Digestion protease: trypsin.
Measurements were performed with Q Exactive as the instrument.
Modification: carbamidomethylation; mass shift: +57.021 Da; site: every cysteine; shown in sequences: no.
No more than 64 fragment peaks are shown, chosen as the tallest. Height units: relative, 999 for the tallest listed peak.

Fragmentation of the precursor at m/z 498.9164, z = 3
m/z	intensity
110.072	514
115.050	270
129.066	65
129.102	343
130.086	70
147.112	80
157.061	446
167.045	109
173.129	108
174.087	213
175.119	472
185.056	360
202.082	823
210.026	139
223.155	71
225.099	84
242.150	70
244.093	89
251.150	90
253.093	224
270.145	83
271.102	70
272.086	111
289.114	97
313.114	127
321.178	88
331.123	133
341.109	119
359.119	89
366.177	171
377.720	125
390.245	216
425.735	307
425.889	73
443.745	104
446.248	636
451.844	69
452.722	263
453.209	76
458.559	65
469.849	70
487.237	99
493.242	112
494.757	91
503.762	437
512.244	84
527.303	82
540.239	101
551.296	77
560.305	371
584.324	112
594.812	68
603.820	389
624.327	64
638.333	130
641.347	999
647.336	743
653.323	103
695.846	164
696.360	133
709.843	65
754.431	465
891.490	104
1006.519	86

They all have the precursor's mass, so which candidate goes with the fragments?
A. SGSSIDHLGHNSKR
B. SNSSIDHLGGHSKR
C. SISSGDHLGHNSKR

SNSSIDHLGGHSKR, listed as B. Matched b and y ions stand at 4 for A, 17 for B and 4 for C.

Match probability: 99%
Ions assigned: y1 = 175.119; y3 = 390.245; y4 = 527.303; y5 = 584.324; y6 = 641.347; y6++ = 321.178; y7 = 754.431; y7++ = 377.720; y8 = 891.490; y8++ = 446.248; y9 = 1006.519; y9++ = 503.762; y10++ = 560.305; y11++ = 603.820; y12++ = 647.336; b2 = 202.082; b3 = 289.114; y6-NH3 = 624.327; y9-H2O++ = 494.757; y10-H2O++ = 551.296; y11-H2O++ = 594.812; y12-H2O++ = 638.333; y13-NH3++ = 695.846; b2-NH3 = 185.056; b3-H2O = 271.102; b3-NH3 = 272.086; b4-NH3 = 359.119; a2 = 174.087; p-NH3+++ = 493.242; int GG = 115.050; int HL-CO = 223.155; int HS = 225.099; int HL = 251.150; int DH = 253.093; int IDH = 366.177; int SIDH = 453.209; Imm-H = 110.072